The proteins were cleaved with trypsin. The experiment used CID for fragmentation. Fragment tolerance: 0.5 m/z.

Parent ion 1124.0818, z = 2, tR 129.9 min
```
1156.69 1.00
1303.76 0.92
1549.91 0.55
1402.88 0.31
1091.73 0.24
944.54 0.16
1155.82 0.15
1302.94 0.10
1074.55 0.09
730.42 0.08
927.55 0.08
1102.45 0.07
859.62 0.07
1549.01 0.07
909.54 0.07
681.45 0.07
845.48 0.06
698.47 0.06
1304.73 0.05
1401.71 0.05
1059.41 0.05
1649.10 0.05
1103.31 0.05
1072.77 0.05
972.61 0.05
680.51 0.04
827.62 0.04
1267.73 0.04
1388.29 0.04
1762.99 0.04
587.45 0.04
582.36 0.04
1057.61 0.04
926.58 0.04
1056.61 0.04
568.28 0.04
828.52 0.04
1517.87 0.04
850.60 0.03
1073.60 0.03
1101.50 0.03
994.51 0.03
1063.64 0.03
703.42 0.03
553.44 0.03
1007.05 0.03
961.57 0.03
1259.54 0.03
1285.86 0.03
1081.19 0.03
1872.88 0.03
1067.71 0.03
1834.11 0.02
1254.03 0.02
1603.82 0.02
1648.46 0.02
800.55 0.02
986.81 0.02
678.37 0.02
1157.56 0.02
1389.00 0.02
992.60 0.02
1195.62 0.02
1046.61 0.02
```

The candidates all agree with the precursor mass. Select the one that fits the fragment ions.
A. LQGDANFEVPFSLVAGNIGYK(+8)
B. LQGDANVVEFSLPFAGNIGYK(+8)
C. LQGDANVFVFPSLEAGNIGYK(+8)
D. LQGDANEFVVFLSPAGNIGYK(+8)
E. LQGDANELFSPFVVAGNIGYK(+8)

Option: C; peptide: LQGDANVFVFPSLEAGNIGYK(+8). b and y ions matched to peaks: 7 for A, 12 for B, 19 for C, 10 for D and 9 for E.

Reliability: 85%
Alternative assignments: IQGDANVFVFPSLEAGNIGYK(+8) - 15%
Assigned peaks for the leading candidate: 582.36 b6-NH3 | 680.51 b7-H2O | 681.45 b7-NH3 | 698.47 b7 | 730.42 y7 | 827.62 b8-H2O | 845.48 b8 | 859.62 y8 | 926.58 b9-H2O | 927.55 b9-NH3 | 944.54 b9 | 972.61 y9 | 1063.64 a10 | 1067.71 y20++ | 1074.55 b10-NH3 | 1091.73 b10 | 1156.69 y11 | 1157.56 y11 iso1 | 1303.76 y12 | 1304.73 y12 iso1 | 1402.88 y13 | 1517.87 b14 | 1549.91 y14 | 1649.10 y15 | 1762.99 y16 | 1834.11 y17 | 1872.88 b18